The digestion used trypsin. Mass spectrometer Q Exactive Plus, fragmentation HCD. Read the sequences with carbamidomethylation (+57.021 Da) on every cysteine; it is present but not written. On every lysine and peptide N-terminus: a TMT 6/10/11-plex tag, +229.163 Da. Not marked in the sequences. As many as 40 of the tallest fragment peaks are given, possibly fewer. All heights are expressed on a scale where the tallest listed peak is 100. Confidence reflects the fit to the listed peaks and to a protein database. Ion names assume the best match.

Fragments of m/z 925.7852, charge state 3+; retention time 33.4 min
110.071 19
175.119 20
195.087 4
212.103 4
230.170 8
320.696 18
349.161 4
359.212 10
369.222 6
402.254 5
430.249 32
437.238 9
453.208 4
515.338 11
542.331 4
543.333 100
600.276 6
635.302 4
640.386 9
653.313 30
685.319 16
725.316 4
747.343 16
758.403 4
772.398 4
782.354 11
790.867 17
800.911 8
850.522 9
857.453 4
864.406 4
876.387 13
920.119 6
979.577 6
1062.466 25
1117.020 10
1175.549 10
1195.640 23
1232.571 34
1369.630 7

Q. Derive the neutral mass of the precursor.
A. Using (m/z − 1.00728) × 3, the mass is 2774.334 Da.

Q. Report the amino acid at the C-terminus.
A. R, that is, arginine.

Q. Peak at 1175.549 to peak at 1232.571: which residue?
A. gap=57.022; residue=glycine (G); residue mass=57.021

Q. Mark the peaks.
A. y1+ +R (175.119); y3+ +YD (453.208); y4+ +F (600.276); y5+ +F (747.343); y6+ +E (876.387); y7+ +W (1062.466); y8+ +L (1175.549); y9+ +G (1232.571); y10+ +H (1369.630); y10++ (685.319); y12++ +PN (790.867); y18++ (1117.020); b1+ +E (359.212); b2+ +A (430.249); b3+ +L (543.333); b4+ +P (640.386); b6+ +PI (850.522); b9+ +ETD (1195.640); b12++ +PNH (772.398); b13++ +G (800.911); b14++ +L (857.453); y12-NH3++ (782.354); a2+ (402.254); a3+ (515.338); precursor-NH3+++ (920.119); int. HG (195.087); int. PN (212.103); int. PNH (349.161); int. PPIE (437.238); int. PPIETD (653.313); H immonium (110.071); tag ion (230.170)

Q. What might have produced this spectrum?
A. EALPPIETDPNHGLWEFFYDR
Conf.: probable, 90%
Other contenders: none in contention

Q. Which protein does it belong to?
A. Large ribosomal subunit protein uL29m (CTHT_0029680, G0S8F3, Chaetomium thermophilum), residues 100 to 120.

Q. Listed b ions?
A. b1, b2, b3, b4, b6, b9, b12, b13 and b14.

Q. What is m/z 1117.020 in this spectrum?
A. The ion y18++ gives the peak at m/z 1117.020; it corresponds to the last 18 residues (PPIETDPNHGLWEFFYDR), charge 2+.